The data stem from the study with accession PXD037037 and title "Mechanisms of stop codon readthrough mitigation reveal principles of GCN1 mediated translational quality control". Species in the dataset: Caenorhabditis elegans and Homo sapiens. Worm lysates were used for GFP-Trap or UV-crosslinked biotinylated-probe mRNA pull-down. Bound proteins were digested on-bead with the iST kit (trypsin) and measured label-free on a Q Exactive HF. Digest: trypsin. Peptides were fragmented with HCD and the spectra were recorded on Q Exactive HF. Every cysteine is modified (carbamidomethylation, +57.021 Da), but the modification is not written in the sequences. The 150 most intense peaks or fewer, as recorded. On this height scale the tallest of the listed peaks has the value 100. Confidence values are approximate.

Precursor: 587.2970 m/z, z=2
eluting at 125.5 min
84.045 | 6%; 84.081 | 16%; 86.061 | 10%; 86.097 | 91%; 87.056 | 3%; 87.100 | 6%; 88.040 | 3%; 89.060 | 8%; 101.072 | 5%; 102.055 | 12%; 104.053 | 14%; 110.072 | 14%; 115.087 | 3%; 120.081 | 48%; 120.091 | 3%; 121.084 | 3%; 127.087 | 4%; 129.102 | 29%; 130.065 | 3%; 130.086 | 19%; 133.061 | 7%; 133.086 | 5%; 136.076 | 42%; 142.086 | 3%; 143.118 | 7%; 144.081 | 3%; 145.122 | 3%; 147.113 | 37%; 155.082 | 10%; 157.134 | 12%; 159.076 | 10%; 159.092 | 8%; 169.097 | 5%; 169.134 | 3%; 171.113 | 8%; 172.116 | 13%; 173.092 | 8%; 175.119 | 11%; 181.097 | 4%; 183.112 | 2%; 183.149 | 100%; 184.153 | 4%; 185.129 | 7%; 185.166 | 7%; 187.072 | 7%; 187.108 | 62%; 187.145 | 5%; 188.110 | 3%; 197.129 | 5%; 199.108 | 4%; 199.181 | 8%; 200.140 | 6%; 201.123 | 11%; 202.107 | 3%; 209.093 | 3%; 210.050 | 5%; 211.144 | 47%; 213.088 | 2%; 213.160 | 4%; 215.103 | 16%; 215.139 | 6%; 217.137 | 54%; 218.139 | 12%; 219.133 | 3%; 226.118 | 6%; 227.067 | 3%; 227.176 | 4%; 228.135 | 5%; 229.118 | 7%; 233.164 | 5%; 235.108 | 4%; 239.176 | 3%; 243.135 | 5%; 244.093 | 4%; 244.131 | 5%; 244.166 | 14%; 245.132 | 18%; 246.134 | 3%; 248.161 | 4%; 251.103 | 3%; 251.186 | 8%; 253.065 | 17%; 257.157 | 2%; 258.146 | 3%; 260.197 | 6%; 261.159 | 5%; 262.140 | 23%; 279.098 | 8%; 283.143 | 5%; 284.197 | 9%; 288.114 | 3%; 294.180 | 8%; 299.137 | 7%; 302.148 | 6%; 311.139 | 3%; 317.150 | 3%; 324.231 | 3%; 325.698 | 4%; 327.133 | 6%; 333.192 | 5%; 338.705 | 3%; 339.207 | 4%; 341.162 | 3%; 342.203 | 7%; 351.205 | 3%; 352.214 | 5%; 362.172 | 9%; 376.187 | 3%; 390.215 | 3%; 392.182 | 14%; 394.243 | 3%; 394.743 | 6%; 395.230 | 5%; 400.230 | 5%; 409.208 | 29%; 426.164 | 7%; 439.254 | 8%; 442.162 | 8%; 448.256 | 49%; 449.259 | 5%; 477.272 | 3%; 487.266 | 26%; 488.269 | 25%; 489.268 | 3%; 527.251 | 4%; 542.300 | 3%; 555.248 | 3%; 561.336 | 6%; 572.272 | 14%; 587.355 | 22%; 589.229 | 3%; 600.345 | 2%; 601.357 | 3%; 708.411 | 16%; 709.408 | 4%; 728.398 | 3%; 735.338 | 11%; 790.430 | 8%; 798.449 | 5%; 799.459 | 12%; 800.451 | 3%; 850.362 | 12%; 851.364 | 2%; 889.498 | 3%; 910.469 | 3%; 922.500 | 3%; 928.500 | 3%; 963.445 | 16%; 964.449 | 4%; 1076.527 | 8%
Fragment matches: 147.113 -> y1 +K, 262.140 -> y2 +D, 409.208 -> y3 +F, 572.272 -> y4 +Y, 735.338 -> y5 +Y, 850.362 -> y6 +D, 963.445 -> y7 +L, 1076.527 -> y8 +L, 211.144 -> b2 +PL, 324.231 -> b3 +L, 439.254 -> b4 +D, 129.102 -> y1-H2O, 130.086 -> y1-NH3, 244.131 -> y2-H2O, 392.182 -> y3-NH3, 555.248 -> y4-NH3, 183.149 -> a2, 342.203 -> int. LLD, 426.164 -> int. YFD, 442.162 -> int. DYY, 589.229 -> int. DYYF, 84.081 -> immonium K-NH3, 86.097 -> immonium L/I, 88.040 -> immonium D, 120.081 -> immonium F, 136.076 -> immonium Y, 87.100 -> immonium L/I isotope, 121.084 -> immonium F isotope, 184.153 -> a2 isotope, 851.364 -> y6 isotope, 964.449 -> y7 isotope
Proposed sequence: PLLDYYFDK
How sure: 99%
Elemental formula: C58H80N10O16
Error: +3.5 ppm
Explained intensity: 41%
Backbone bonds with an ion: 8 of 8
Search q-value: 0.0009
Organism: Caenorhabditis elegans
Residues whose order the peaks leave open: none